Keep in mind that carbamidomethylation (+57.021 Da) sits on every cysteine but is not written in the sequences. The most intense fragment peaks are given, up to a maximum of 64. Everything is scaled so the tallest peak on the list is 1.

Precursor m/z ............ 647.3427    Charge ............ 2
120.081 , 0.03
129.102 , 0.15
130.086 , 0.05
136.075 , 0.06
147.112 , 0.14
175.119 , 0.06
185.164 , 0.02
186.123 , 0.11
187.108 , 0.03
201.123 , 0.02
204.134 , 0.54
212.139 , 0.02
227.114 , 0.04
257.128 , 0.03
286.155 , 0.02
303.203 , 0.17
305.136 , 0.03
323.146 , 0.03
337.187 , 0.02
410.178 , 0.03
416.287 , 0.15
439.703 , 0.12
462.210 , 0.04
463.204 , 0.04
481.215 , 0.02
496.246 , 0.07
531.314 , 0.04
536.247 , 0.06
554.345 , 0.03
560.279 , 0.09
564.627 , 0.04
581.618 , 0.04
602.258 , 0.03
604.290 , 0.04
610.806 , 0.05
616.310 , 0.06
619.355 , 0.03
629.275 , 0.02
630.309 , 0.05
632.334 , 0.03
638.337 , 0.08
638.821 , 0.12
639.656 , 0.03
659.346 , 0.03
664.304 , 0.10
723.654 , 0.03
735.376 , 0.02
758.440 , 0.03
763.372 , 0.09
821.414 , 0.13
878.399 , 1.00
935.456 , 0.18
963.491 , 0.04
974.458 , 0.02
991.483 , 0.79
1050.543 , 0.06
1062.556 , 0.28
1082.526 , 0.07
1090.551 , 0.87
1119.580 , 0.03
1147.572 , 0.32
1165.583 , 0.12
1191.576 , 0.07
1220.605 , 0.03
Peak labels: 147.112 = y1, 204.134 = y2, 303.203 = y3, 416.287 = y4, 531.314 = y5, 758.440 = y7, 1050.543 = y9, 536.247 = b4, 664.304 = b5, 763.372 = b6, 878.399 = b7, 439.703 = b7^2, 991.483 = b8, 496.246 = b8^2, 1090.551 = b9, 1147.572 = b10, 129.102 = y1-18, 130.086 = y1-17, 186.123 = y2-18, 187.108 = y2-17, 227.114 = b2-17, 974.458 = b8-17, 735.376 = a6, 963.491 = a8, 1062.556 = a9, 1119.580 = a10, 638.337 = prec-18^2, 136.075 = imm(Y)
Best hit: SRYEQVDLVGK - 99%
PTMs: none; Formula: C56H92N16O19; Calculated mass: 1292.6725 Da; Bond coverage: 8 of 10; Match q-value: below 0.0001; Source protein: ATP-dependent RNA helicase DDX50 (DDX50, Q9BQ39); Organism: Homo sapiens

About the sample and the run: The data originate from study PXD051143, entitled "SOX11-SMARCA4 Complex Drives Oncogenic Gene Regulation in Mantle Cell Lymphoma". The sample under study is from Homo sapiens. Recorded for this sample: strain: JVM2; material: nuclear protein extract; genotype: BioID2-SOX11 fusion; treatment: doxycycline 0.1 ug/mL and biotin 50 uM; time: 24 h; extract: streptavidin pull-down of biotinylated proteins. Cleavage enzyme: trypsin. Tandem mass spectra were obtained on Orbitrap Fusion Lumos by means of HCD fragmentation.